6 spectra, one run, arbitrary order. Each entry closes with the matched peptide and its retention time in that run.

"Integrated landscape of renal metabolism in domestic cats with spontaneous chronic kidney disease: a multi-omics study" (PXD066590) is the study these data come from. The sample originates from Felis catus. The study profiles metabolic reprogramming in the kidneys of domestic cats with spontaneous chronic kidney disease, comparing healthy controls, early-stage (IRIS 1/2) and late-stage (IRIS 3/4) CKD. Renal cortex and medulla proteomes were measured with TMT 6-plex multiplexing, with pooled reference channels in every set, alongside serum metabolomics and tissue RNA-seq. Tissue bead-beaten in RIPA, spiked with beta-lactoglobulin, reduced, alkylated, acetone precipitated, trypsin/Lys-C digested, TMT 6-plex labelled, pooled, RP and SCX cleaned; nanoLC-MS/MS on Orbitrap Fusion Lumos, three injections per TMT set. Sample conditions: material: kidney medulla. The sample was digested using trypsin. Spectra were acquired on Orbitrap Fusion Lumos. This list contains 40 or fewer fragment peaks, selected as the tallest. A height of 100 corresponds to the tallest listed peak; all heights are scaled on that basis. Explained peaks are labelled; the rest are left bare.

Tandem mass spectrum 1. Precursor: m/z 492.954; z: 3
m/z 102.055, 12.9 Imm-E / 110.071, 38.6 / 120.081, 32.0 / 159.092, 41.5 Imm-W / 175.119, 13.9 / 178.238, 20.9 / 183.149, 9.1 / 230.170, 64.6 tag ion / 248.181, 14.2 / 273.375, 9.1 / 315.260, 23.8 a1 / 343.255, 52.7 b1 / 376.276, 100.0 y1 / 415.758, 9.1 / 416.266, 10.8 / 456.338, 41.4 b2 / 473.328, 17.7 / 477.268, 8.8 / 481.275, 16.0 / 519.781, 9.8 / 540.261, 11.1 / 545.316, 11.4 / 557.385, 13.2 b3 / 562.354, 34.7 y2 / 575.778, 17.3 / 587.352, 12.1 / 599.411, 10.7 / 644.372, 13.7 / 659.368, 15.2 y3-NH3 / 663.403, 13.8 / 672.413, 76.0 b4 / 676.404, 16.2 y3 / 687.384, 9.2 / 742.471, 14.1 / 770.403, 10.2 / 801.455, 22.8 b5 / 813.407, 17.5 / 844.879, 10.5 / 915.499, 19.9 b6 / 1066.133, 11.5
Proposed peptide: [TMT6plex]-IITDENWK[TMT6plex] - 99%
Elution time: 99.9 minutes

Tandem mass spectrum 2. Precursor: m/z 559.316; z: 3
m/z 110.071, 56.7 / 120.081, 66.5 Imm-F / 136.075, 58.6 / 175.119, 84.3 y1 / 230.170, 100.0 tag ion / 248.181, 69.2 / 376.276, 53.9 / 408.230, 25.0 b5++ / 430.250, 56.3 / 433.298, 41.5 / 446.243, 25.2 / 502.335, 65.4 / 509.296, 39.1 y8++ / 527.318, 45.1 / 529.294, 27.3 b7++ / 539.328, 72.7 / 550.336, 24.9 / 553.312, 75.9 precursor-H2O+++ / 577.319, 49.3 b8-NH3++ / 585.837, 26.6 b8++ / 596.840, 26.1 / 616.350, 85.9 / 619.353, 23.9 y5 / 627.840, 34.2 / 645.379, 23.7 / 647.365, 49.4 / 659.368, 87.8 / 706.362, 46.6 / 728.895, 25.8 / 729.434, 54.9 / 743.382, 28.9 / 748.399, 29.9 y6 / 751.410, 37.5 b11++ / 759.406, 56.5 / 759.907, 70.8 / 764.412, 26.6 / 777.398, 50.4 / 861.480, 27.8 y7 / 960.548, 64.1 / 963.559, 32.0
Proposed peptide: [Acetyl]-SGK[TMT6plex]DRIEIFPSR - 99%
Elution time: 55.5 minutes

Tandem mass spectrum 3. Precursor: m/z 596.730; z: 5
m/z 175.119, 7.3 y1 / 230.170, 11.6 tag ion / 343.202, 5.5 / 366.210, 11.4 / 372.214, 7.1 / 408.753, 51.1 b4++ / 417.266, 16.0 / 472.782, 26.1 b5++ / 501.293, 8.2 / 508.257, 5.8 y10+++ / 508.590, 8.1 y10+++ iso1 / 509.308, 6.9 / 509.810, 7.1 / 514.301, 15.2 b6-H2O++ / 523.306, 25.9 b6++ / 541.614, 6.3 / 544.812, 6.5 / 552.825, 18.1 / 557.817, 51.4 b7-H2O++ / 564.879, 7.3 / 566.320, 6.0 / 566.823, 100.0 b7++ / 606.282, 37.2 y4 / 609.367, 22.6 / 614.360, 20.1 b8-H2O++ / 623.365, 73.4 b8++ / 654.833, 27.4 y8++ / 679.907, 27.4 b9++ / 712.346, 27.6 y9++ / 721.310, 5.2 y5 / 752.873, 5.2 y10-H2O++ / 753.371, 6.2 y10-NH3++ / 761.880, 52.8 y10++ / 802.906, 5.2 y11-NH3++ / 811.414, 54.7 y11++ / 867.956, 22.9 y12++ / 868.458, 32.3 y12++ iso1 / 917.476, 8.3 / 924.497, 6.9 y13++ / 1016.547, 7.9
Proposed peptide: [TMT6plex]-K[TMT6plex]GGDQTSLLVVDK[TMT6plex]ETDHMYR - 99%
Elution time: 62.6 minutes

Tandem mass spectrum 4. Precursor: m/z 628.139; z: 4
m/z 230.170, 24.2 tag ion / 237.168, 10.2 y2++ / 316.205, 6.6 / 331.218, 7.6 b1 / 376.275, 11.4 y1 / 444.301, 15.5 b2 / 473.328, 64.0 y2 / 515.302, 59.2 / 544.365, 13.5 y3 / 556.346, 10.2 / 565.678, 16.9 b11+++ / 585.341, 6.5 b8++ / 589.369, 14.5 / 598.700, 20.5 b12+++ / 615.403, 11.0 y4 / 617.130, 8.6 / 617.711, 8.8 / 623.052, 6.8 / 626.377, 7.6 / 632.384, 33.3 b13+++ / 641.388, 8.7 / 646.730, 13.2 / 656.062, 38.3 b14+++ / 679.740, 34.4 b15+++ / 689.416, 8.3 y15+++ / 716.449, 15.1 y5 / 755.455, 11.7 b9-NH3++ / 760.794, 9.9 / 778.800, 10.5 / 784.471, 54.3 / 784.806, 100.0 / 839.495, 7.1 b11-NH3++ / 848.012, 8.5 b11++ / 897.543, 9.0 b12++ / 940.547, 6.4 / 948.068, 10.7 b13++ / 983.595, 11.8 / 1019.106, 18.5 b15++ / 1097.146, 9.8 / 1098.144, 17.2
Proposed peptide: [TMT6plex]-TIPITREEK[TMT6plex]PAVTAAPK[TMT6plex] - 99%
Elution time: 48.6 minutes

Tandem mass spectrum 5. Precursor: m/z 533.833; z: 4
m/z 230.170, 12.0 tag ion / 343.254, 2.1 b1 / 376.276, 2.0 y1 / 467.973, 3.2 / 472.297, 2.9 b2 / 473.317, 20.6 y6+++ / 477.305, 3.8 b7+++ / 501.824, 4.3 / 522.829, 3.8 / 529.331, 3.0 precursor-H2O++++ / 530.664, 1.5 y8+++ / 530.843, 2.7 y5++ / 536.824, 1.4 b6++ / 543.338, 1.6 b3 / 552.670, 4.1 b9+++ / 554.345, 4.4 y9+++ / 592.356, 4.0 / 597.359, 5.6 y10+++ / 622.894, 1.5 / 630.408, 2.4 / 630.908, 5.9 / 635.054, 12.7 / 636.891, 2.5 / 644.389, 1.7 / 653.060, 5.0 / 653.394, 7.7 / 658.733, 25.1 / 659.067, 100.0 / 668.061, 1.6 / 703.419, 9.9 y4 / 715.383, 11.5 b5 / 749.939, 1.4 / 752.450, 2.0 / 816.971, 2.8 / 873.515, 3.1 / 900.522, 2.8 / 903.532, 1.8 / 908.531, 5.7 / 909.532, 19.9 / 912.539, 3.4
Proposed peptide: [TMT6plex]-LEAGDK[TMT6plex]K[TMT6plex]PETK[TMT6plex] - 99%
Elution time: 26.6 minutes

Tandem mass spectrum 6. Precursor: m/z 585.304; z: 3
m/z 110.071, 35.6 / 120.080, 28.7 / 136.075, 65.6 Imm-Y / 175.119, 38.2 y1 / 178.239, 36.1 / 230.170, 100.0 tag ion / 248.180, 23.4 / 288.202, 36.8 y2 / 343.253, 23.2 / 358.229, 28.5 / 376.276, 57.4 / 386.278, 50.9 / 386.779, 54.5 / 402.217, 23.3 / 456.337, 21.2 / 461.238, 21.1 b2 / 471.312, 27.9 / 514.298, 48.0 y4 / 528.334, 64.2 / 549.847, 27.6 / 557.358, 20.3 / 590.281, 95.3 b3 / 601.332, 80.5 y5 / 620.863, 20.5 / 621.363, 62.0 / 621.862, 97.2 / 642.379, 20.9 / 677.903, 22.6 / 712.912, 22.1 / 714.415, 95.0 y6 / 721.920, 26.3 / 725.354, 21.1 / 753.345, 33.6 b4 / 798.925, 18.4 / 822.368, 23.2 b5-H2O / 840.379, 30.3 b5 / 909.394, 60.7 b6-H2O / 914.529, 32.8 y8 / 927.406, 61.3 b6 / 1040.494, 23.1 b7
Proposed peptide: [TMT6plex]-C[Carbamidomethyl]AEYSSLLSPELR - 99%
Elution time: 112.2 minutes